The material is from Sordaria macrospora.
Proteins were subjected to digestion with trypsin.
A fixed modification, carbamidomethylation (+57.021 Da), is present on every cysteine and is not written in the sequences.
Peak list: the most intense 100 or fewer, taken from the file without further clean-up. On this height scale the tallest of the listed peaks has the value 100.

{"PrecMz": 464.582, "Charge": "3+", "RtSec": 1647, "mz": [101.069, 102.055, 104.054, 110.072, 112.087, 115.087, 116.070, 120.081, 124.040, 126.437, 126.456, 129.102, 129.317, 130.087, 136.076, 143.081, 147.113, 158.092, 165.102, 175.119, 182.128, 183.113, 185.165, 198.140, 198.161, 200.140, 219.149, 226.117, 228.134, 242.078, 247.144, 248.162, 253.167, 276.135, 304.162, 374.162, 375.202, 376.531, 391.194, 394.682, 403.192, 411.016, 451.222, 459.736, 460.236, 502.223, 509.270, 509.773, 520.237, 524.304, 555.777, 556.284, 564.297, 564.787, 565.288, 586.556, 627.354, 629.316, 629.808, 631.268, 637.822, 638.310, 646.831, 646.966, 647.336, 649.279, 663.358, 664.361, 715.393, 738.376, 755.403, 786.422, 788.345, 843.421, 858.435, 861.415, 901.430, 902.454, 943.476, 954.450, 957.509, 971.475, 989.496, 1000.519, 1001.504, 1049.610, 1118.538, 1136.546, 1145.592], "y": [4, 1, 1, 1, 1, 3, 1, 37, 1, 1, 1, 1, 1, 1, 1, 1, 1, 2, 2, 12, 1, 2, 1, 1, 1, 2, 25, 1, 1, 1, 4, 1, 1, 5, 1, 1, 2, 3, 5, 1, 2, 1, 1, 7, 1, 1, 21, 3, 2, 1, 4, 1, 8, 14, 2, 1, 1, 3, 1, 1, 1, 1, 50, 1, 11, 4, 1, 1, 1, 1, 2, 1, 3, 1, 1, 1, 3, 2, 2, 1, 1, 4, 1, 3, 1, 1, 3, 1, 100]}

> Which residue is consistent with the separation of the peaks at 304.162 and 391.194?
With a residue mass of 87.032, serine (S) matches the gap of 87.032.

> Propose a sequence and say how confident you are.
  VFQVLREESER (confidence 99%)

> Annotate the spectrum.
y9: 1145.59
y10^2+: 646.83
imm(F): 120.08
a2: 219.15
y8^2+: 509.27
y9-17^2+: 564.79
y1: 175.12
y10^2+ isotope: 647.34
y9-18^2+: 564.30
y7^2+: 459.74
y3: 391.19
int FQ: 276.14
b2: 247.14
y5: 649.28
y7-17: 901.43
y8^2+ isotope: 509.77
y4: 520.24
y6^2+: 403.19
y9-17^2+ isotope: 565.29
b3: 375.20
y1-17: 158.09
int QV-28: 200.14
imm(R-17): 112.09
imm(E): 102.06
int QV: 228.13
y5-18: 631.27
y2: 304.16
y10-18^2+: 637.82
y7-17^2+: 451.22
y6-17^2+: 394.68
y4-18: 502.22
y7^2+ isotope: 460.24

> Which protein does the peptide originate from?
Serine/threonine-protein phosphatase (SMACR_02648, A0A8S9A841), residues 462 to 472.